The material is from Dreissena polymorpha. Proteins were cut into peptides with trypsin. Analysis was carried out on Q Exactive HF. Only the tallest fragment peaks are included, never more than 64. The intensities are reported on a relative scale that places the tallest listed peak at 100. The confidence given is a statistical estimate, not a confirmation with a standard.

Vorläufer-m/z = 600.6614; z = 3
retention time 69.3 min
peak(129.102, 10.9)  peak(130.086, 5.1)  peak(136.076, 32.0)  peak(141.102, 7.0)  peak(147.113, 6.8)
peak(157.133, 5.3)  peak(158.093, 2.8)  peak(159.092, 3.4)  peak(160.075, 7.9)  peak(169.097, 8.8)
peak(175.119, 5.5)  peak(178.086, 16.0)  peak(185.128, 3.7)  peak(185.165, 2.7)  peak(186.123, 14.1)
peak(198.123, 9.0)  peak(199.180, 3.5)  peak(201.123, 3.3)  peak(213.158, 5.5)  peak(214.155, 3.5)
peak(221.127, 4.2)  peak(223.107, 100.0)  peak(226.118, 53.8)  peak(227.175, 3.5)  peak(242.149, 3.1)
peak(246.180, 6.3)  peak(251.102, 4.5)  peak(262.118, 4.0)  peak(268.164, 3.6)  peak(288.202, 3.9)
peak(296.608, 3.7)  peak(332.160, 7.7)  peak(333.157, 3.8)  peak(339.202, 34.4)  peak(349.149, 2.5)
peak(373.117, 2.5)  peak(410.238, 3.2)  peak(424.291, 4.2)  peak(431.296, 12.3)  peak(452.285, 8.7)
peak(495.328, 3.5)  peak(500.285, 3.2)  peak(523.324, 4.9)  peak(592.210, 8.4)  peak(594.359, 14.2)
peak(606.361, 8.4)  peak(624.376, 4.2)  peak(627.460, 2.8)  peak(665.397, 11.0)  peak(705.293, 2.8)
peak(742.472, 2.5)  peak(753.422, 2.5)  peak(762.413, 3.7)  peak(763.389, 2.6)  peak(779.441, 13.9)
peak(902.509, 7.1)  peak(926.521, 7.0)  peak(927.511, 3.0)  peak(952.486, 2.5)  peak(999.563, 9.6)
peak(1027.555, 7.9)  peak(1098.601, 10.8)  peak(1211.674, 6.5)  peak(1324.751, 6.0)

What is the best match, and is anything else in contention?
SYPQLLATFNAYK[Carbamidomethyl]VK - fairly high

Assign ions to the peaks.
129.10 → y1-H2O+
130.09 → y1-NH3+
136.08 → immonium Y
147.11 → y1+
157.13 → int(LA-CO)
185.13 → int(LA)
198.12 → int(PQ-CO)
199.18 → int(LL-CO)
214.16 → int(QL-CO)
223.11 → a2+
226.12 → int(PQ)
227.18 → int(LL)
242.15 → int(QL)
246.18 → y2+
251.10 → b2+
262.12 → int(FN)
333.16 → int(FNA)
339.20 → int(PQL)
349.15 → int(NAY)
431.30 → y3+
452.29 → int(PQLL)
523.32 → int(PQLLA)
594.36 → y4+
665.40 → y5+
762.41 → y6-NH3+
779.44 → y6+
1027.56 → y8+
1098.60 → y9+
1211.67 → y10+
1324.75 → y11+

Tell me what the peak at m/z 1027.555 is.
m/z 1027.555 is assigned as y8+, that is, the last 8 residues (TFNAYKVK), charge 1+.

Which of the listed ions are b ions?
b2.